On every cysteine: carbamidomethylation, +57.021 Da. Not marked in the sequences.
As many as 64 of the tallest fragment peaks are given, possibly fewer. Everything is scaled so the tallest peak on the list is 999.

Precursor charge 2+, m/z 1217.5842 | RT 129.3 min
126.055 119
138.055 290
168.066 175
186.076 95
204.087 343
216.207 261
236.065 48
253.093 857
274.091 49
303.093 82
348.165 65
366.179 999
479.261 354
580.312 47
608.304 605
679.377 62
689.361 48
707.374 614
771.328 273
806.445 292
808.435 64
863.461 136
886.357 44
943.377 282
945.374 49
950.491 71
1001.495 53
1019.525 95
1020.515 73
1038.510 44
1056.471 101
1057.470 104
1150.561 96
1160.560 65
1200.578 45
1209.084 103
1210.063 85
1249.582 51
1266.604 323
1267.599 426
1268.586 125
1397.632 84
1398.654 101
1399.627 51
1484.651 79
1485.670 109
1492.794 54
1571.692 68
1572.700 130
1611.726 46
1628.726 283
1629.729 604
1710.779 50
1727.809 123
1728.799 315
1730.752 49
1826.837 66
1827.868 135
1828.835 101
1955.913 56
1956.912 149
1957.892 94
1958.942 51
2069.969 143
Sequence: DHIIEVVGSSMPLIGDHQDEDK
Estimated confidence: very strong
PTMs: none
Mass error: +2.3 ppm
Matched intensity: 62%
Bonds covered: 14 of 21
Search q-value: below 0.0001
Peak assignments: y6+ = 771.328 | y7+ +D = 886.357 | y8+ +G = 943.377 | y9+ +I = 1056.471 | y11+ +PL = 1266.604 | y12+ +M = 1397.632 | y13+ +S = 1484.651 | y14+ +S = 1571.692 | y15+ +G = 1628.726 | y16+ +V = 1727.809 | y17+ +V = 1826.837 | y18+ +E = 1955.913 | b2+ +DH = 253.093 | b3+ +I = 366.179 | b4+ +I = 479.261 | b5+ +E = 608.304 | b6+ +V = 707.374 | b7+ +V = 806.445 | b8+ +G = 863.461 | b9+ +S = 950.491 | y11-NH3+ = 1249.582 | y15-NH3+ = 1611.726 | y16-NH3+ = 1710.779 | b3-H2O+ = 348.165 | b6-H2O+ = 689.361 | b10-H2O+ = 1019.525 | b11-H2O+ = 1150.561 | a5+ = 580.312 | a6+ = 679.377 | precursor-NH3++ = 1209.084 | y9+ 13C = 1057.470 | y11+ 13C = 1267.599

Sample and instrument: Taxonomy: Homo sapiens. The sample: material: brain tissue; clinical group: idiopathic Parkinson's disease. Proteolytic enzyme: trypsin. MS instrument: Q Exactive HF | fragmentation: HCD.